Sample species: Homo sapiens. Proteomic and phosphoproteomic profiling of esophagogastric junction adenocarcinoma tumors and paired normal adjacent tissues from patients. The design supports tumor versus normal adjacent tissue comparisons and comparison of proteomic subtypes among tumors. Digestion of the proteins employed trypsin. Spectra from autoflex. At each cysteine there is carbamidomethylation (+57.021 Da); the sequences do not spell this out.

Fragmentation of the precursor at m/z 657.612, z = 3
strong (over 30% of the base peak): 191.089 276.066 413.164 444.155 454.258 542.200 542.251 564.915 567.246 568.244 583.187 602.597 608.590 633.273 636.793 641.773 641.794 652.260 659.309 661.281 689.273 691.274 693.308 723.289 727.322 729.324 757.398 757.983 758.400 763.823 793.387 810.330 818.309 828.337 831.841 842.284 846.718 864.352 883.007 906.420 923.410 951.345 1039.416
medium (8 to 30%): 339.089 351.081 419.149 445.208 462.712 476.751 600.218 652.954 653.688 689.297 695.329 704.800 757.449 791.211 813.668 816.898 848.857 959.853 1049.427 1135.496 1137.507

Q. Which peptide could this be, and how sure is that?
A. FPAEDEFPDLSAHNNHM [99%]

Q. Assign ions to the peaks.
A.
413.164: internal PAED
445.208: b(4)
568.244: y(10) 2+
608.590: y(16) 3+
633.273: y(11)-NH3 2+
641.794: y(11) 2+
652.260: y(5)
661.281: a(6)
689.273: b(6)
723.289: y(6)
763.823: y(13) 2+
810.330: y(7)
828.337: y(14) 2+
923.410: y(8)
1135.496: y(10)